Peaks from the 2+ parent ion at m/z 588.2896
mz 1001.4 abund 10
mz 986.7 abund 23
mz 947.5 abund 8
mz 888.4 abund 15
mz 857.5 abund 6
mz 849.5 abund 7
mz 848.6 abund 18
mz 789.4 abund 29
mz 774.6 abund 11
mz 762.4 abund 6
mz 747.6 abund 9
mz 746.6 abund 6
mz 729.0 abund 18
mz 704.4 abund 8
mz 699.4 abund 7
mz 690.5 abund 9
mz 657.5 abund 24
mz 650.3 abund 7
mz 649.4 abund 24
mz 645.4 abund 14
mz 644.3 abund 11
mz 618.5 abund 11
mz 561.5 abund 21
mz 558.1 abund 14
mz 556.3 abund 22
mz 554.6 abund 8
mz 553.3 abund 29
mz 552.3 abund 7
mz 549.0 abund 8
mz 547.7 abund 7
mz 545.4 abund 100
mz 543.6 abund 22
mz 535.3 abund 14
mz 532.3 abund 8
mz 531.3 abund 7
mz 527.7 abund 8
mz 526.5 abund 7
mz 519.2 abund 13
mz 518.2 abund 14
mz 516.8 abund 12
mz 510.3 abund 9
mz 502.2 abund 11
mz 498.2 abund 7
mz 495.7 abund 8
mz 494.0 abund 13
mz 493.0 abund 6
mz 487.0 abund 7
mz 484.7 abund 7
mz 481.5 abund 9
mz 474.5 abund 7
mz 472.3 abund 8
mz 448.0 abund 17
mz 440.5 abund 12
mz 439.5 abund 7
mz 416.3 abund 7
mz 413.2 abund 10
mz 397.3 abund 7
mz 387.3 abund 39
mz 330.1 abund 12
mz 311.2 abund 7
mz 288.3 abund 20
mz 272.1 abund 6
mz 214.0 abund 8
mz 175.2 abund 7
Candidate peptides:
#1 (+42.01)-M(+15.99)EEANGVVIR - 0.99
Chemical formula: C48H82N14O18S
Monoisotopic mass: 1174.5652 Da
Precursor mass error: -0.5 ppm
Intensity explained: 26%
Cleavages seen: 7 of 9
Protein match: Hydroquinone glucosyltransferase, putative, expressed (HGT_1, A0A9R1JR98)
Protein positions: 1-10
Order not shown by the fragments: E3-A4, G6-V7
Annotation:
387.3	y3
789.4	b7
657.5	y6
986.7	y9
543.6	y5
288.3	y2
888.4	b8
494.0	y9²⁺
519.2	b4
1001.4	b9
175.2	y1
857.5	y8

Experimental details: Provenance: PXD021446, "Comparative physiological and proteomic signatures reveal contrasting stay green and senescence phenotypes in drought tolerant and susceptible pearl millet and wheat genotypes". The study's record names Triticum aestivum and [Pennisetum] glaucum subsp. monodii. Recorded for this sample: extract: total protein, SDS-PAGE pre-fractionated, in-gel tryptic digest. Digestion enzyme: trypsin. Mass spectrometer LTQ Orbitrap Elite, fragmentation CID. Fragment masses are of low resolution, good to about 0.5 m/z.